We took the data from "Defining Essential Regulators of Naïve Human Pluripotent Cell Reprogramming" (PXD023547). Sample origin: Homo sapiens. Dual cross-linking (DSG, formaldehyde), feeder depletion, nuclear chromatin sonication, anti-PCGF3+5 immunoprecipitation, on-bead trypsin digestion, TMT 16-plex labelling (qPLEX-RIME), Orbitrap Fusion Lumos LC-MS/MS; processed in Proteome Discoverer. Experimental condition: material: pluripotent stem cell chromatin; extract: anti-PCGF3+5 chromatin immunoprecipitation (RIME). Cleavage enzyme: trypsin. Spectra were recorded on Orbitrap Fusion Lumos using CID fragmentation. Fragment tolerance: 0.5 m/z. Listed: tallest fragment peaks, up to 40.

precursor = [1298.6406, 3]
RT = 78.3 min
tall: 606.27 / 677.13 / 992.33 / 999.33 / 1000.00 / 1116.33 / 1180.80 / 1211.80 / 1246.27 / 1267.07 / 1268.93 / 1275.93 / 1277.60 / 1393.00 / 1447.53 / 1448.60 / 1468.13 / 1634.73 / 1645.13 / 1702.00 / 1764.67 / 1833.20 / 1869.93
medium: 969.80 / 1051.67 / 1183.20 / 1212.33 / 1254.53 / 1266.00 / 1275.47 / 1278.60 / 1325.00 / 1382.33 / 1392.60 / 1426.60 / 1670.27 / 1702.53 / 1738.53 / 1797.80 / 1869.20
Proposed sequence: [+304.2071]-ADNNFNK[+304.2071]EQQN[+0.9840]AFYEILNMPNLNEEQR at M+1, probability 0.25; [+304.2071]-ADNNFNK[+304.2071]EQQNAFYEILN[+0.9840]MPNLNEEQR at M+1, probability 0.05
Observed mass: 3892.900 Da (M+1 peak)
Marked peaks (best match):
y(8)	999.33
b(15)²⁺	1212.33
b(16)²⁺	1268.93
b(17)²⁺	1325.00
b(18)²⁺	1382.33
b(19)²⁺	1447.53
y(24)²⁺	1645.13
y(25)²⁺	1702.00
b(10)	1797.80